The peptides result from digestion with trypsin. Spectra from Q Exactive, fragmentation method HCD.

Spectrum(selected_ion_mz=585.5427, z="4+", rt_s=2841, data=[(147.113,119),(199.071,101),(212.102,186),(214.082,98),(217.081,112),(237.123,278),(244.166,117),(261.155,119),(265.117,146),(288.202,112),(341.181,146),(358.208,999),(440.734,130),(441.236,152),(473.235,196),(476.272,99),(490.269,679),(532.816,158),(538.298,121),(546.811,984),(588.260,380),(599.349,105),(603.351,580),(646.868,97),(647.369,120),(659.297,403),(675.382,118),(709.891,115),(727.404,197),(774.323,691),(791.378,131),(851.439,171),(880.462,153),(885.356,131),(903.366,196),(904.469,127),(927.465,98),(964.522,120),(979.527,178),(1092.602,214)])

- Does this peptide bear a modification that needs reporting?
  No, none.

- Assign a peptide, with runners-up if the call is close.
  KPARPNSEVLLSGSEDADDPNK
Chance of being right: 0.99

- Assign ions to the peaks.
  - 147.113: y1+
- 199.071: internal SE-H2O
- 212.102: internal PN
- 217.081: internal SE
- 237.123: y4++
- 261.155: y2+
- 341.181: y3-NH3+
- 358.208: y3+
- 440.734: b8++
- 473.235: y4+
- 490.269: b9++
- 538.298: b10-NH3++
- 546.811: b10++
- 588.260: y5+
- 603.351: b11++
- 646.868: b12++
- 647.369: b12++ 13C
- 659.297: y6+
- 675.382: b13++
- 709.891: b14-H2O++
- 774.323: y7+
- 880.462: b8+
- 885.356: y8-H2O+
- 903.366: y8+
- 979.527: b9+